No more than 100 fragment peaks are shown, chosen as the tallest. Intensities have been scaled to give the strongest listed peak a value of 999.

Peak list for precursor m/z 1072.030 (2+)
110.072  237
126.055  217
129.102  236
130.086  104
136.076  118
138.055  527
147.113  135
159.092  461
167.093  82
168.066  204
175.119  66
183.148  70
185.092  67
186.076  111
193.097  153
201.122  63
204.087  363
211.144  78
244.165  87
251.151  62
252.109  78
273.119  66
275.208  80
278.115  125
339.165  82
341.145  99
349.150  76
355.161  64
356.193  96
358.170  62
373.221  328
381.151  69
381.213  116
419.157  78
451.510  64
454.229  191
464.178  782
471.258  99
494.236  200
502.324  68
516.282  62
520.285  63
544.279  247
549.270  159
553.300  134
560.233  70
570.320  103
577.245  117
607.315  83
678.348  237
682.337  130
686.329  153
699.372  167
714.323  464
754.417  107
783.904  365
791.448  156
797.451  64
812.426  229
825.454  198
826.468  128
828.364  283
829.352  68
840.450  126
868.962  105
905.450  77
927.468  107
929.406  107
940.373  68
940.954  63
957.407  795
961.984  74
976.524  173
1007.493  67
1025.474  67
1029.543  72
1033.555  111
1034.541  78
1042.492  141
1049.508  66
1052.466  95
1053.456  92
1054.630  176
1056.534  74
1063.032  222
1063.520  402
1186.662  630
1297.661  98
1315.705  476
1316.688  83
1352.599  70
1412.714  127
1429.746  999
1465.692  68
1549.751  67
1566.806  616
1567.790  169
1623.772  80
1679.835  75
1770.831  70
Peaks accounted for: {"imm. H": 110.072, "imm. Y": 136.076, "y1+": 175.119, "int(LP-CO)": 183.148, "a1+": 193.097, "int(LP)": 211.144, "int(IH)": 251.151, "int(HN)": 252.109, "b2+": 278.115, "b3+": 349.150, "y3-NH3+": 356.193, "y3+": 373.221, "int(HNE)": 381.151, "int(NELP)": 454.229, "b4+": 464.178, "int(IHNE)": 494.236, "y4+": 520.285, "y6+": 678.348, "a6+": 686.329, "b6+": 714.323, "y14++": 783.904, "y7+": 791.448, "b7+": 828.364, "y15++": 840.450, "a8+": 929.406, "b8-NH3+": 940.373, "b8+": 957.407, "y18++": 961.984, "y9+": 976.524, "b9-H2O+": 1052.466, "b9-NH3+": 1053.456, "y10-NH3+": 1056.534, "precursor-H2O++": 1063.032, "precursor-NH3++": 1063.520, "y11+": 1186.662, "y12+": 1315.705, "b12+": 1352.599, "y13-NH3+": 1412.714, "y13+": 1429.746, "b13+": 1465.692, "b14-NH3+": 1549.751, "y14+": 1566.806, "b15+": 1623.772, "b16+": 1770.831}
Assignment: (cam)-YGADIHNELPGQITGFPTR (0.75)

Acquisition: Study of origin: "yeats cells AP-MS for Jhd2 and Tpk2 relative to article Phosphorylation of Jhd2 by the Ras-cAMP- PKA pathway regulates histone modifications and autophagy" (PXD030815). The origin of the sample is Saccharomyces cerevisiae. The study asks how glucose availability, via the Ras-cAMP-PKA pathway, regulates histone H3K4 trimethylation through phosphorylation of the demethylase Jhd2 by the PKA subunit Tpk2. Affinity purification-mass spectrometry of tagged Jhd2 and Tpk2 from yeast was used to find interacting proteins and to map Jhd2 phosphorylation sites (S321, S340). Recorded for this sample: material: affinity-purified protein complexes from cell lysate; medium: YPD rich medium; time: grown to OD600 1.0; extract: anti-FLAG or IgG bead affinity purification, on-bead trypsin digest. The peptides result from digestion with trypsin. Instrument: Q Exactive HF, HCD.